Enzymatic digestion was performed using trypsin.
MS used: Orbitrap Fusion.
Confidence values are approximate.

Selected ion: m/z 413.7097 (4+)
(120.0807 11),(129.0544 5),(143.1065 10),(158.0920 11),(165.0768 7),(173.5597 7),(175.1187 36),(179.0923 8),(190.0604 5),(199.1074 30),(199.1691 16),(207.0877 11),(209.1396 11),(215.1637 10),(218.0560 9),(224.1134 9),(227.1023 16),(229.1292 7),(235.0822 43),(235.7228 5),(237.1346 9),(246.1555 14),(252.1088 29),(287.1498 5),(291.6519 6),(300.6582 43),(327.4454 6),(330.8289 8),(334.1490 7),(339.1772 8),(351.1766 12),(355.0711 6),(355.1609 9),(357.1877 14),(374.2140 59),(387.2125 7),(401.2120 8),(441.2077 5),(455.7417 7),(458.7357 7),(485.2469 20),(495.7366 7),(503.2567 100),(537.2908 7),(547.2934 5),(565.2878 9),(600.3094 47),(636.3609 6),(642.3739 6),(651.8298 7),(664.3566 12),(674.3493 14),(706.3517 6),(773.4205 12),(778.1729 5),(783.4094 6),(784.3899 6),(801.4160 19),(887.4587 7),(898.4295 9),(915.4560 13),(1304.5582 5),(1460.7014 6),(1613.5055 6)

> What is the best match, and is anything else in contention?
- NHVFRFNHPEQAR (0.99)

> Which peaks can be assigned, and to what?
175.1187	y1+
246.1555	y2+
374.2140	y3+
503.2567	y4+
600.3094	y5+
300.6582	y5++
252.1088	b2+
351.1766	b3+
801.4160	b6+
401.2120	b6++
915.4560	b7+
158.0920	y1-NH3+
229.1292	y2-NH3+
357.1877	y3-NH3+
485.2469	y4-H2O+
291.6519	y5-H2O++
235.0822	b2-NH3+
334.1490	b3-NH3+
783.4094	b6-H2O+
784.3899	b6-NH3+
898.4295	b7-NH3+
224.1134	a2+
773.4205	a6+
887.4587	a7+
199.1074	int. PE-CO
209.1396	int. HV-CO
227.1023	int. PE
237.1346	int. HV
355.1609	int. PEQ
565.2878	int. FRFN
120.0807	imm. F

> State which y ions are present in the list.
y1, y2, y3, y4 and y5.

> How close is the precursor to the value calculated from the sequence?
Theoretical m/z 413.7105; mass error -1.8 ppm.